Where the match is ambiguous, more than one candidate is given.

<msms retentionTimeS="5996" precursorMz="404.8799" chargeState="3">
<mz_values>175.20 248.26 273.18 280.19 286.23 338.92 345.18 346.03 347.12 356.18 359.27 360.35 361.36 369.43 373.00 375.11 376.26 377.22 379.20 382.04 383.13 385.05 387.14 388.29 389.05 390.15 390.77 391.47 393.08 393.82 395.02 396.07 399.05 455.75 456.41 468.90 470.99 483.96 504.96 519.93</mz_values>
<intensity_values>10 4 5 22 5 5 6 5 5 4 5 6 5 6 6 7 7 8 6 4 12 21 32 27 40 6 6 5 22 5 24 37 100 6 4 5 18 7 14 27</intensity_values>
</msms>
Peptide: AK(tmt)MTDFDR, probability 0.40 or other, probability 0.60
Ion assignments: 175.20 y1, 389.05 b5 2+, 393.08 y6 2+, 399.05 prec-H2O 3+, 519.93 b7 2+

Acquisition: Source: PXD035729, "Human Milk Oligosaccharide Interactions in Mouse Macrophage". Biological source: Mus musculus. The sample: strain: RAW 264.7; material: macrophage cells; extract: streptavidin enrichment of probe-crosslinked proteins. Cleavage enzyme: trypsin. Ion dissociation was performed by CID. Fragments were measured at unit resolution, so match them within 0.5 m/z.